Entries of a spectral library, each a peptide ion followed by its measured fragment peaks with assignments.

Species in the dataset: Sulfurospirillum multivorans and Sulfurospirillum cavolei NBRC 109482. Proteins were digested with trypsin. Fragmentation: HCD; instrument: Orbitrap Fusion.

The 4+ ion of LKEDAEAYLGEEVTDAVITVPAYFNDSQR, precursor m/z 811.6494
120.081=7 (imm F)
121.945=2
129.102=7
136.076=24 (imm Y)
141.102=8 (internal PA-CO)
169.097=13 (internal PA)
173.128=2 (internal VT-CO)
173.453=6
175.119=4 (y1)
187.071=6 (internal DA)
197.128=5 (internal VP)
201.123=3 (internal VT)
215.139=3 (internal IT)
242.186=2 (b2)
286.140=3 (internal DAV)
288.119=5 (internal TDA)
296.197=5
302.135=4
316.114=5 (internal EDA)
332.160=4 (internal PAY)
369.177=3
387.187=7 (internal VTDA)
390.210=10 (y3)
470.224=4
486.256=4 (b4)
500.272=3
505.237=5 (y4)
549.255=38 (y9++)
557.293=3 (b5)
569.293=5
573.251=3
583.309=4
598.788=3 (y10++)
615.298=2
619.280=14 (y5)
644.289=3
674.817=4 (b12++)
682.378=3
686.337=5 (b6)
702.295=3
744.341=2
757.374=11 (b7)
766.348=20 (y6)
776.394=4
801.364=4
815.378=2
832.389=5 (b15++)
867.908=5 (b16++)
914.447=3
917.444=3 (b17++)
920.437=19 (b8)
929.412=21 (y7)
931.546=4
1000.449=12 (y8)
1015.499=3
1033.521=10 (b9)
1044.631=3
1080.475=4 (y9-NH3)
1090.542=3 (b10)
1097.501=100 (y9)
1196.570=3 (y10)
1219.586=4 (b11)
1297.619=7 (y11)
1348.627=4 (b12)
Confidence in the match: 99%

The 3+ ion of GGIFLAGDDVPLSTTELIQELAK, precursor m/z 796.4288
110.071=11
120.081=64 (imm F)
129.102=43 (y1-H2O)
130.086=11 (y1-NH3)
136.076=42
147.113=20 (y1)
159.092=9
171.113=10
173.449=19
173.454=100
175.119=9
183.149=19
185.165=10
200.139=12 (a3)
201.087=12
201.123=15 (y2-NH3)
211.144=19
218.150=19 (y2)
227.103=13
228.134=25 (b3)
229.118=9
233.165=30
242.150=9 (internal LAG)
243.134=10
250.119=10
261.160=20
288.083=12 (internal GDD)
314.171=12 (internal ELA)
340.187=10
347.207=11 (a4)
359.120=12 (internal AGDD)
371.193=11 (internal IQE)
375.203=25 (b4)
430.193=11
458.189=10
460.276=11 (y4)
460.292=17 (a5)
488.287=15 (b5)
531.330=16 (a6)
559.325=16 (b6)
588.335=19 (y5)
634.261=10
675.816=11
701.420=37 (y6)
703.898=10
704.398=15
721.294=10
721.909=18 (y13++)
814.504=29 (y7)
833.437=11
849.441=10
872.957=10
927.457=10 (b10-H2O)
943.547=31 (y8)
945.469=23 (b10)
949.946=48
1006.487=14
1033.559=15
1044.592=20 (y9)
1145.642=12 (y10)
1176.078=30
1232.675=18 (y11)
1332.711=18
1442.812=22 (y13)
Confidence in the match: 99%

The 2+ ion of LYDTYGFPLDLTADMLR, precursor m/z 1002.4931
120.081=5 (imm F)
127.178=2
129.102=3
136.076=13 (imm Y)
147.113=2
173.128=3
173.450=3
173.455=5
175.119=5 (y1)
201.123=4
217.082=6 (internal DT)
235.108=3
237.123=3 (internal TY-CO)
244.166=4
249.160=14 (a2)
265.118=4 (internal TY)
277.154=9 (b2)
279.097=3 (internal YD)
306.145=4
318.181=2
322.139=4 (internal TYG)
326.171=3 (internal PLD)
362.135=8 (internal YDT-H2O)
368.160=3 (internal YGF)
380.145=7 (internal YDT)
392.182=10 (b3)
395.196=2
419.156=2
419.244=9 (y3)
437.167=4 (internal DTYG)
441.213=2
475.219=5 (b4-H2O)
481.244=2
493.230=6 (b4)
525.198=2
534.271=2 (y4)
556.242=2
566.225=2
572.806=3 (y10++)
584.236=2
605.308=4 (y5)
610.288=2
628.298=2
679.308=3
695.304=2 (b6-H2O)
697.320=2
706.356=6 (y6)
713.314=2 (b6)
747.300=2
819.440=14 (y7)
832.389=2 (a7)
842.372=3 (b7-H2O)
860.382=3 (b7)
934.467=8 (y8)
975.827=2
976.166=2
1047.550=3 (y9)
1126.595=2 (y10-H2O)
1144.604=100 (y10)
1291.673=10 (y11)
1348.694=33 (y12)
1511.757=8 (y13)
1612.809=2 (y14)
1728.834=2
Confidence in the match: 99%

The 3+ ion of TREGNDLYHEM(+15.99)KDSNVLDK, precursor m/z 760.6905
110.071=20 (imm H)
129.102=20 (y1-H2O)
130.086=11 (y1-NH3)
136.076=9 (imm Y)
147.113=24 (y1)
173.453=17
216.098=4
226.119=4
241.130=5 (b2-NH3)
244.129=6 (y2-H2O)
262.140=38 (y2)
301.151=4 (internal SNV)
375.224=18 (y3)
399.224=4
529.754=7
543.752=15 (b9++)
594.276=5
605.288=4
608.274=21 (b10++)
626.621=12
630.277=4
634.317=7 (y11-CH4SO++)
636.286=5
664.315=5
666.318=10 (y11++)
673.291=36 (b6)
675.368=11 (y6)
681.792=8 (b11++)
690.657=4
711.989=10
713.840=4
728.362=8
733.356=8
739.358=100 (precursor-CH4SO+++)
745.838=4 (b12++)
746.336=5 (b12++ 13C)
754.688=11 (precursor-H2O+++)
755.020=20 (precursor-NH3+++)
771.352=4
786.375=15 (b7)
790.396=10 (y7)
803.352=7 (b13++)
804.391=10 (y13++)
871.891=5
903.891=9 (b15++)
907.428=4
907.490=7
918.491=6 (y8)
921.436=10
921.927=7
939.426=6
949.438=39 (b8)
953.423=17 (b16++)
977.966=9
1001.527=9 (y9-CH4SO)
1009.967=14 (b17++)
1035.482=10
1065.525=6 (y9)
1067.481=9 (b18++)
1086.497=10 (b9)
1108.565=5
1130.570=5 (y10-CH4SO)
1194.569=5 (y10)
1215.540=5 (b10)
Confidence in the match: 99%